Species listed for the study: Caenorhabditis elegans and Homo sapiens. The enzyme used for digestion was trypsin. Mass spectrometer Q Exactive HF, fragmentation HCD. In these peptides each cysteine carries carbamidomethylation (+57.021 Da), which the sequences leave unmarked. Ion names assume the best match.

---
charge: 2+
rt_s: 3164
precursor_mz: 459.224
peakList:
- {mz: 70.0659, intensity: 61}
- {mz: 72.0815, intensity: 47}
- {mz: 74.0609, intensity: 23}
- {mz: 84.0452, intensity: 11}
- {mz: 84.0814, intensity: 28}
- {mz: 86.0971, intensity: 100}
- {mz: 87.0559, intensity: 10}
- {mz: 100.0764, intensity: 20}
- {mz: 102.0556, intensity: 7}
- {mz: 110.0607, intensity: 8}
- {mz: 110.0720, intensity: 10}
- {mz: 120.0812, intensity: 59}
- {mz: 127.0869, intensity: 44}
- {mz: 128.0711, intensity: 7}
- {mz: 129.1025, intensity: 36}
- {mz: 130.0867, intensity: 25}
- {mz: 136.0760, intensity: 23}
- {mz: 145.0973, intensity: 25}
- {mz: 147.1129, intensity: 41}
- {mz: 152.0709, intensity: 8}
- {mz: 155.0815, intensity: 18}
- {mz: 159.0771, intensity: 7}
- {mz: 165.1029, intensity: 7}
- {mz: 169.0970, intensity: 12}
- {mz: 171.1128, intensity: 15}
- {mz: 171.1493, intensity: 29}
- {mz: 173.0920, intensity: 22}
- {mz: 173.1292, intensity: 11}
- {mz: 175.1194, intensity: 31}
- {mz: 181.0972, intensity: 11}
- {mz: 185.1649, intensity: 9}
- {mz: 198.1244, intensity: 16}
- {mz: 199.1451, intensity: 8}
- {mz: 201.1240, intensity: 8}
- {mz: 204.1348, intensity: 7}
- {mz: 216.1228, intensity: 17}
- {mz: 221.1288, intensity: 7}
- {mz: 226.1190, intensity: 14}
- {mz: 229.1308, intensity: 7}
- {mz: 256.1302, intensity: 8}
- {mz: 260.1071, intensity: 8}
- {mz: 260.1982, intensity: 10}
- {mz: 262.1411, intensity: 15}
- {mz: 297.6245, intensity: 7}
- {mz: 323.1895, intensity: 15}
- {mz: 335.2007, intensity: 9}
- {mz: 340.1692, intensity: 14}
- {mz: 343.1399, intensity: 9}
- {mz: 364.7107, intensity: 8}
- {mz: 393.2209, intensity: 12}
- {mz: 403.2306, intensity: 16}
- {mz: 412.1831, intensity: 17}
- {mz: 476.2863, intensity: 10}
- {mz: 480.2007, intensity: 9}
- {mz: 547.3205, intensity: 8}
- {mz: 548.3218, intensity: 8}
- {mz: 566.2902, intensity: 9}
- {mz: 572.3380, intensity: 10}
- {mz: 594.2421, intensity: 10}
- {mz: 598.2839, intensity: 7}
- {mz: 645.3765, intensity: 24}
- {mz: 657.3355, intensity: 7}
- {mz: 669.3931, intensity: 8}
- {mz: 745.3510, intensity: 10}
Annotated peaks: y1 147.11, y2 262.14, b2 226.12, b4 412.18, y1-H2O 129.10, y1-NH3 130.09, a2 198.12, imm P 70.07, imm E-H2O 84.05, imm K-NH3 84.08, imm L/I 86.10, imm E 102.06
Candidates:
  QPEGMLDK (confidence 0.95)
Backbone bonds with an ion: 4 of 7 | Protein: Coiled-coil domain-containing protein 171 (CCDC171, Q6TFL3) | Location: 586-593 | Taxon: Homo sapiens